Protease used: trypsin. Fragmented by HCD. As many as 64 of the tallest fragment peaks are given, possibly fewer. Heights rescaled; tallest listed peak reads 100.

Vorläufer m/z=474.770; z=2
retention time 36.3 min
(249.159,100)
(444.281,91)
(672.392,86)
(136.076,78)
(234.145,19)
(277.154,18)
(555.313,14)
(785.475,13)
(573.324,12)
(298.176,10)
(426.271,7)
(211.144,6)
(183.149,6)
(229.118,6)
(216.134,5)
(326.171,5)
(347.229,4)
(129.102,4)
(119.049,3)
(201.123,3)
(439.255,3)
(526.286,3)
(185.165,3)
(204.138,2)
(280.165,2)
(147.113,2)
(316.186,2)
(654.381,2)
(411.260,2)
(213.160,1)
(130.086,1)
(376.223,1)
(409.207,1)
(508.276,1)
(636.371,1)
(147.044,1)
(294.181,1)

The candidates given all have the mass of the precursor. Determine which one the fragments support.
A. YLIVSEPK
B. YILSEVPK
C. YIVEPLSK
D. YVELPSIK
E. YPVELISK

Option C, YIVEPLSK. Matched ions (b and y): 4 for A, 4 for B, 9 for C, 4 for D and 4 for E.

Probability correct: 90%
Peak labels: a2+ = 249.159 | y4+ = 444.281 | y6+ = 672.392 | Imm-Y = 136.076 | y2+ = 234.145 | b2+ = 277.154 | y5-H2O+ = 555.313 | y7+ = 785.475 | y5+ = 573.324 | internal PLS = 298.176 | y4-H2O+ = 426.271 | internal PL = 211.144 | internal PL-CO = 183.149 | internal VE = 229.118 | y2-H2O+ = 216.134 | internal VEP = 326.171 | y3+ = 347.229 | y1-H2O+ = 129.102 | internal LS = 201.123 | internal IVEP = 439.255 | internal IV-CO = 185.165 | internal PLS-H2O = 280.165 | y1+ = 147.113 | y6-H2O+ = 654.381 | internal IV = 213.160 | y1-NH3+ = 130.086 | b3+ = 376.223